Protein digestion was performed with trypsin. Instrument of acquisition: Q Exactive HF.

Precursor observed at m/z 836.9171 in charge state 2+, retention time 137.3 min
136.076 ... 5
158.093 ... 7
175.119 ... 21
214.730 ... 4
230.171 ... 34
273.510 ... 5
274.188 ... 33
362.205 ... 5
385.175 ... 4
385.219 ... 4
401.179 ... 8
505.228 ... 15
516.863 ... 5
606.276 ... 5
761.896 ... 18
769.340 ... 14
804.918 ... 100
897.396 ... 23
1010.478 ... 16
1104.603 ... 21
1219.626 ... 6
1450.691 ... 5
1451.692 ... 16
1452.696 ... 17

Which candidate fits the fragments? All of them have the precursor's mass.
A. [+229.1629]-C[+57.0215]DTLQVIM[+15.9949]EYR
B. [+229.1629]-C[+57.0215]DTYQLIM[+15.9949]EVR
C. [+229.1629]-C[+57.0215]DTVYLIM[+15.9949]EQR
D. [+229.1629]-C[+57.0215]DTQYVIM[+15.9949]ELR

Option B.

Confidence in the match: very high
Peak annotations:
- imm Y, 136.076
- y1-NH3+, 158.093
- y1+, 175.119
- tag ion, 230.171
- y2+, 274.188
- a1+, 362.205
- y3-H2O+, 385.219
- b2+, 505.228
- b3+, 606.276
- b4+, 769.340
- prec-CH4SO++, 804.918
- b5+, 897.396
- b6+, 1010.478
- y9-CH4SO+, 1104.603
- y10-CH4SO+, 1219.626